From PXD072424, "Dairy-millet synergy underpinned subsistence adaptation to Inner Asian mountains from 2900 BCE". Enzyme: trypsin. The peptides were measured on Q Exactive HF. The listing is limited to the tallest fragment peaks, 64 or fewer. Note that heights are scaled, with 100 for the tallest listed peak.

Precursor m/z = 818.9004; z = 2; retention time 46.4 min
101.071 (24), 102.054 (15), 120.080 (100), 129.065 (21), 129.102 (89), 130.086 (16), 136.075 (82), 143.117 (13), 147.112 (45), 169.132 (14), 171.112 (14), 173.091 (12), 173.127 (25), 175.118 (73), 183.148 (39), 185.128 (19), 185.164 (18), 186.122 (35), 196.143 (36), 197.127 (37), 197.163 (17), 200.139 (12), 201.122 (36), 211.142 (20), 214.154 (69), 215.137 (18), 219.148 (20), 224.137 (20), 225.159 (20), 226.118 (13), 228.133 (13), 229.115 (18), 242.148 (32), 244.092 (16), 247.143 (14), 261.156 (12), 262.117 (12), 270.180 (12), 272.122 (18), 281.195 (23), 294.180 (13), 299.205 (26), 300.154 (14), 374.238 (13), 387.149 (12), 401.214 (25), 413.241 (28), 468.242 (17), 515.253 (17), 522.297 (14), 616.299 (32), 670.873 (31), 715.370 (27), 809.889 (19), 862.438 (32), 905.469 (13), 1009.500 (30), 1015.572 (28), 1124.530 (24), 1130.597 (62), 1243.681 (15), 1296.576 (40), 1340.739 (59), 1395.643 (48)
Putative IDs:
1. QLVGDDFFVTNPER	99%
Modifications: none
Elemental formula: C73H109N19O24
Intensity explained: 38%
Neutral mass: 1635.786 Da
Termini: one end was not made by the enzyme
Order not fixed by the main ion series: Q1-L2, G4-D5, P12-E13
Annotated peaks: 101.07 a1, 102.05 Imm-E, 120.08 Imm-F, 175.12 y1, 214.15 a2, 224.14 b2-H2O, 242.15 b2, 270.18 internal LVG, 272.12 internal VGD, 387.15 internal VGDD, 401.21 y3, 515.25 y4, 616.30 y5, 715.37 y6, 809.89 parent-H2O++, 862.44 y7, 1009.50 y8, 1124.53 y9, 1296.58 y11, 1395.64 y12